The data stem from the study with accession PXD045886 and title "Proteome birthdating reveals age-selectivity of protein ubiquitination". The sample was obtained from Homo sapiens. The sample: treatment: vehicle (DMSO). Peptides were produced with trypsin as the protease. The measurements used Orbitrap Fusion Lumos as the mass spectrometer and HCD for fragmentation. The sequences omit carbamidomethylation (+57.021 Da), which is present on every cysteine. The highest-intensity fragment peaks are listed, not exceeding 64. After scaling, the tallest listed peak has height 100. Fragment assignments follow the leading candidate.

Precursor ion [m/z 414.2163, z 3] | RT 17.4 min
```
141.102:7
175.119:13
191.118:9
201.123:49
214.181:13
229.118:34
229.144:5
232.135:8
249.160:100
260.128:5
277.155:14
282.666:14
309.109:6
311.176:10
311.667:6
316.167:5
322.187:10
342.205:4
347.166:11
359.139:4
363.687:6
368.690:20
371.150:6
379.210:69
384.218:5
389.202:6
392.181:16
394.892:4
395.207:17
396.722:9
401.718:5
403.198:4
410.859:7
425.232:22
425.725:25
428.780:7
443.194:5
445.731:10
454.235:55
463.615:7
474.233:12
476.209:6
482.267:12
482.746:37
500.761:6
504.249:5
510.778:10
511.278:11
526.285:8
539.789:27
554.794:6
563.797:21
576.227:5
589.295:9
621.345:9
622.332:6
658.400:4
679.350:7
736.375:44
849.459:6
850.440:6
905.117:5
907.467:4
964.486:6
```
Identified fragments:
a2+	249.160
y3+	379.210
internal ID-CO	201.123
y5+	736.375
y7++	482.746
internal ID	229.118
y6++	425.232
y5++	368.690
b3+	392.181
b2+	277.155
y1+	175.119
y7-NH3++	474.233
y4++	311.176
y2+	322.187
y4+	621.345
y7+	964.486
y6+	849.459
internal IDL	342.205
Match: YIDLDK(+114.04)GFR - high, 99%
Modifications: a diglycine remnant of ubiquitin on K6; Calculated monoisotopic mass: 1239.6248 Da; Precursor error: +1.8 ppm; Explained intensity: 53%; Species: Homo sapiens; Order not fixed by the main ion series: Y1-I2